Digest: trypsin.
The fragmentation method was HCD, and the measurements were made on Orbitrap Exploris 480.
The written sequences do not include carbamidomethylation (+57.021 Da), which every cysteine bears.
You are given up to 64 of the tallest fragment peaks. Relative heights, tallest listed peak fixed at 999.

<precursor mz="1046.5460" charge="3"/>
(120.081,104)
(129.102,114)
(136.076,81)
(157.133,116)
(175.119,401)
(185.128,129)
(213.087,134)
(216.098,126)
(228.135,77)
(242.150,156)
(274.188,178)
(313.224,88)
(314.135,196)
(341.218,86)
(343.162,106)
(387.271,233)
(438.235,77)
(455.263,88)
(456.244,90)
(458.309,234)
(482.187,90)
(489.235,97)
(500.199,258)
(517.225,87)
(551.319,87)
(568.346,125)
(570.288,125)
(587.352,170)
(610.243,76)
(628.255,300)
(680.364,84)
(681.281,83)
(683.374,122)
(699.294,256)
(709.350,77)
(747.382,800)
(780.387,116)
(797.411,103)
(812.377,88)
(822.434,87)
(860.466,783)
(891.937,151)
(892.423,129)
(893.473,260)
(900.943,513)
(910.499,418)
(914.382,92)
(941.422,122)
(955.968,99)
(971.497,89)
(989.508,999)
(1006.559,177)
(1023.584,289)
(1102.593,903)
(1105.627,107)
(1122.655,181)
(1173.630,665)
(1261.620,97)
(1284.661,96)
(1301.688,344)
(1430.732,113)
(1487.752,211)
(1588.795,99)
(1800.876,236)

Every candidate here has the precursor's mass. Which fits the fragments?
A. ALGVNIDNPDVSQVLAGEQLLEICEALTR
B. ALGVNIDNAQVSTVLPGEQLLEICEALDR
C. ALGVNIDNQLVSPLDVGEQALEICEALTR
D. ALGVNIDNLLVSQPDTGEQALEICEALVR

Option D, ALGVNIDNLLVSQPDTGEQALEICEALVR.

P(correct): 0.99
Peaks accounted for: 989.51 y8, 1102.59 y9, 747.38 y6, 860.47 y7, 1173.63 y10, 900.94 y16++, 910.50 b9, 175.12 y1, 1301.69 y11, 628.26 internal PDTGEQ, 1023.58 b10, 893.47 b9-NH3, 500.20 internal PDTGE, 1800.88 y16, 458.31 y4, 387.27 y3, 1487.75 y13, 314.14 internal PDT, 1122.66 b11, 274.19 y2, 1006.56 b10-NH3, 587.35 y5, 242.15 b3, 891.94 y16-H2O++, 213.09 internal PD, 185.13 b2, 892.42 y16-NH3++, 216.10 internal SQ, 568.35 b6, 683.37 b7, 780.39 b8-NH3, 157.13 a2, 1430.73 y12, 1105.63 b11-NH3, 343.16 internal NID, 797.41 b8, 1588.80 y14, 955.97 y17-H2O++, 1284.66 y11-NH3, 456.24 internal IDNL, 971.50 y8-H2O, 455.26 b5, 313.22 a4, 551.32 b6-NH3, 341.22 b4, 438.24 b5-NH3, 228.14 internal NI